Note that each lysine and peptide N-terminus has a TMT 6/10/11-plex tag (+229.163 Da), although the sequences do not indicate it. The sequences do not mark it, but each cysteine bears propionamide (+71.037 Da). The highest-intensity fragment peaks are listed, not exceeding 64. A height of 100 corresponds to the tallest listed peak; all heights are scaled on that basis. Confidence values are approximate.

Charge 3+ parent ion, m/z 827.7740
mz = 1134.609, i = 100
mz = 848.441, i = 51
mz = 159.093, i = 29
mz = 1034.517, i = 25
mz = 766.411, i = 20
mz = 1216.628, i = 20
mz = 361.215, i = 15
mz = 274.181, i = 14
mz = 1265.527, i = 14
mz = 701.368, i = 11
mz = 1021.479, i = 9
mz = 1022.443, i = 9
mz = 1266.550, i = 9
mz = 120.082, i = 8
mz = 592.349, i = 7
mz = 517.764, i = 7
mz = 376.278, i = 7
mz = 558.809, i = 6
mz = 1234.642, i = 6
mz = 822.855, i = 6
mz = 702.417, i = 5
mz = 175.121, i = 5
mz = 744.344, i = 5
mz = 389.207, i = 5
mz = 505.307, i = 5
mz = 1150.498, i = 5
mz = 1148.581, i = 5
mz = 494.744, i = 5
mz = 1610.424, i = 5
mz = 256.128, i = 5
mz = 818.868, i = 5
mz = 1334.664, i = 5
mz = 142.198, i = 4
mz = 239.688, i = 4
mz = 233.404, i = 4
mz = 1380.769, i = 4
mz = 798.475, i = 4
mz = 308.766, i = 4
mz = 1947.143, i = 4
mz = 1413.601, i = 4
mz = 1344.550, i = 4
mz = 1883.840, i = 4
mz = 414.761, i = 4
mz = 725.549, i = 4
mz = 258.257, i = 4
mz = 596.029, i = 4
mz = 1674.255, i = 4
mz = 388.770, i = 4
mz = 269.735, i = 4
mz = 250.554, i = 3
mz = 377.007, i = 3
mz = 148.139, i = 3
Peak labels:
376.278 → y1 +K
592.349 → y3 +SE
766.411 → y4 +C
1134.609 → y8
701.368 → b4
848.441 → b5 +F
1034.517 → b6 +W
1234.642 → b8 +IS
558.809 → y8-H2O++
1216.628 → b8-H2O
120.082 → Imm-F
159.093 → Imm-W
Top candidate: DIQDFWISLPGTLCSEK
Est. probability: 99%
Lower-ranked matches: -
PTMs: only the fixed ones
Monoisotopic mass: 2480.3027 Da
Mass error: -1.0 ppm
Matched intensity: 57%
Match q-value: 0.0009
From protein: Glypican-1 (Gpc1, Q9QZF2)
Position in protein: 387-403
Protein's organism: Mus musculus
Observed mass: 2480.300 Da

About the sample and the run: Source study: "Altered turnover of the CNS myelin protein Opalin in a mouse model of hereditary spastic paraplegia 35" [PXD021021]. organism=Mus musculus. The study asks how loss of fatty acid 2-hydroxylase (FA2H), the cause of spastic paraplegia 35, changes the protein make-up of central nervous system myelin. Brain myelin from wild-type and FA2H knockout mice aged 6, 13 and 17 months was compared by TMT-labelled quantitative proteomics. Conditions of this sample: material: brain myelin; mixed conditions: wild type and FA2H knockout at 6, 13 and 17 months. Proteolysis was carried out with trypsin. Mass spectrometer used: LTQ Orbitrap Velos. Fragment peaks have been charge-reduced to 1+ wherever their charge could be determined.